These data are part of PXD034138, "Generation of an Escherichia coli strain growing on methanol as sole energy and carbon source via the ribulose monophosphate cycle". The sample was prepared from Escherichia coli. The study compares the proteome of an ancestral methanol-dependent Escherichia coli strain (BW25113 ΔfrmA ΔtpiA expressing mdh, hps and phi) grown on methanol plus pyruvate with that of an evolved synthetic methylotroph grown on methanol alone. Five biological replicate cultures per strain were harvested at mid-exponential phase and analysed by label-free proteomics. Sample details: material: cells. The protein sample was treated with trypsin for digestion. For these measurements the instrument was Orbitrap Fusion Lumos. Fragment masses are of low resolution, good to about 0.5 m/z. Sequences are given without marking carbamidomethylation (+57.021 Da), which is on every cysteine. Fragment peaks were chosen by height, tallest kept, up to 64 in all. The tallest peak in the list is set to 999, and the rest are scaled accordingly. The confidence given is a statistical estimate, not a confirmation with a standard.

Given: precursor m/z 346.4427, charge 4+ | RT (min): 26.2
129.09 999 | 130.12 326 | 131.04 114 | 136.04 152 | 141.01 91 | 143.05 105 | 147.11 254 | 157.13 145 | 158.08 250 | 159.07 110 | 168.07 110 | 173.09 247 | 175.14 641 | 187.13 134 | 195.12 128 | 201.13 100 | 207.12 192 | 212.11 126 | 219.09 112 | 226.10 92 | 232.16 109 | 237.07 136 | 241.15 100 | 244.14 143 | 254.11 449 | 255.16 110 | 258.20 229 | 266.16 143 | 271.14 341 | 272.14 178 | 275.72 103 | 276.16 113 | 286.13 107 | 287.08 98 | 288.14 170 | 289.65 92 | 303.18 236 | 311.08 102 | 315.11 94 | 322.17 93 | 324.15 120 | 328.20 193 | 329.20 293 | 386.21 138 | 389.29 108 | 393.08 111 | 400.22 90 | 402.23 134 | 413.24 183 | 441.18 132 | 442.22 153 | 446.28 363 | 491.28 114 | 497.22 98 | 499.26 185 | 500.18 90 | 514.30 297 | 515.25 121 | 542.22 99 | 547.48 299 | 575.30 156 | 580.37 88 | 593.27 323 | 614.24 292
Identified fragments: y(1) +K 147.11, y(2) +P 244.14, y(3) +R 400.22, y(4) +N 514.30, b(2) +GV 157.13, b(3) +N 271.14, b(6) 2+ +RLD 328.20, b(3)-NH3 254.11, a(2) or y(1)-H2O 129.09, y(4) M+1 515.25
Candidates, best first: {"GVNRLDDVNRPK": 0.98}
Calculated mass: 1381.7426 Da
Share of listed intensity explained: 26%
Bond coverage: 7 of 11
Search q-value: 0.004
Species: Escherichia coli
Precursor neutral mass: 1381.742 Da
Order taken from the database: G1-V2, R4-D6, D7-V8